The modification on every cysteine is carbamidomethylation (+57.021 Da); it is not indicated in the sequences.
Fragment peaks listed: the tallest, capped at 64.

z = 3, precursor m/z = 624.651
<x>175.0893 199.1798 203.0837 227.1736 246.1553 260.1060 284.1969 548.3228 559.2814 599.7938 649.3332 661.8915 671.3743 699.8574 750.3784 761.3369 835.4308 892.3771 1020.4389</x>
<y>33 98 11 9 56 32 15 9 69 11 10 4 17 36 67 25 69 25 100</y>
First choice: AMGLTTVAVHSATDRDAR, 0.90
Modifications: none
Formula: C76H130N26O27S
Monoisotopic mass: 1870.9319 Da
Bond coverage: 7 of 17
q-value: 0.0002
Protein match: Biotin carboxylase (mccA, Q88FM2)
Position in protein: 27-44
Species: Pseudomonas putida
Precursor neutral mass: 1870.931 Da
Residues whose order the peaks leave open: A1-M2, A8-D16, A17-R18
Marked peaks: 175.0893 a2, 203.0837 b2, 246.1553 y2, 260.1060 b3, 599.7938 y11^2+, 649.3332 y12^2+, 699.8574 y13^2+, 750.3784 y14^2+, 835.4308 y16^2+

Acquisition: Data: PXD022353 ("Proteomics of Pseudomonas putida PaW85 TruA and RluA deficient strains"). Sample origin: Pseudomonas putida KT2440. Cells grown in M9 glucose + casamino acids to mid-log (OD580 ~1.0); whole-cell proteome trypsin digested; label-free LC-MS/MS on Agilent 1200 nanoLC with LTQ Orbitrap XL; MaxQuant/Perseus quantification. Sample details: strain: PaW85 (KT2440 isogenic); material: whole cells; genotype: wild type; medium: M9 glucose + casamino acids; time: mid-log phase. Digested with trypsin. Measurements were performed with LTQ Orbitrap XL as the instrument.